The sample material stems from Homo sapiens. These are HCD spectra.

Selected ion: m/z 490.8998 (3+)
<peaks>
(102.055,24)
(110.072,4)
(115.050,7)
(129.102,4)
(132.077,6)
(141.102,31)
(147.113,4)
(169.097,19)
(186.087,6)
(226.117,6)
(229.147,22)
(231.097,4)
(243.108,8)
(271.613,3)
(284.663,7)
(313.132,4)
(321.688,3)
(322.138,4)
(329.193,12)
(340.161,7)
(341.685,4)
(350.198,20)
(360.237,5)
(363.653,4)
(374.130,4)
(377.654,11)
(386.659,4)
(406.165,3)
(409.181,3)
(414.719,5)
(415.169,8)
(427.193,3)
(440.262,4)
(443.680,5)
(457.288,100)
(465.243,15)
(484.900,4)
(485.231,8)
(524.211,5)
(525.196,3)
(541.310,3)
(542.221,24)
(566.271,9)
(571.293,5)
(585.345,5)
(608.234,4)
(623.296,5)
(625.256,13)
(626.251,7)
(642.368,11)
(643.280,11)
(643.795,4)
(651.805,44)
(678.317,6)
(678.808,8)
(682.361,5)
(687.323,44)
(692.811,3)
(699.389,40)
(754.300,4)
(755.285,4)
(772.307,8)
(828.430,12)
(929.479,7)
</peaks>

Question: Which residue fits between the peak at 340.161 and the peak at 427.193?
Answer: It works out to 87.032, which fits serine (S) (residue mass 87.032).

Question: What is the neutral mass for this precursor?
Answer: M = (m/z − 1.00728) × 3 = 1469.678 Da.

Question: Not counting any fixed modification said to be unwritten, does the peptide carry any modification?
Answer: None to report.

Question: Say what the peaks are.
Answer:
102.055	imm(E)
115.050	internal-GG
129.102	y1-H2O
141.102	a2
147.113	y1
169.097	b2
186.087	internal-GQ
226.117	b3
229.147	y4²⁺
231.097	internal-TE
243.108	internal-AGN
284.663	y5-NH3²⁺
321.688	y6²⁺
340.161	b4
341.685	y7-NH3²⁺
350.198	y7²⁺
360.237	y3
374.130	internal-GNSD
409.181	b5-H2O
414.719	y8²⁺
427.193	b5
440.262	y4-NH3
457.288	y4
465.243	y9²⁺
484.900	parent-H2O³⁺
485.231	parent-NH3³⁺
524.211	b6-H2O
525.196	b6-NH3
542.221	b6
566.271	y11²⁺
585.345	y5
623.296	y12²⁺
625.256	b7-H2O
642.368	y6
651.805	y13²⁺
678.317	y14-H2O²⁺
678.808	y14-NH3²⁺
682.361	y7-NH3
687.323	y14²⁺
699.389	y7
754.300	b8-H2O
755.285	b8-NH3
772.307	b8
828.430	y8
929.479	y9

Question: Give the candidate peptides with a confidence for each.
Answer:
1. PAGNSDTEGGQPGRK: 90%

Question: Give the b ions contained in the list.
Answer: b2, b3, b4, b5, b6 and b8.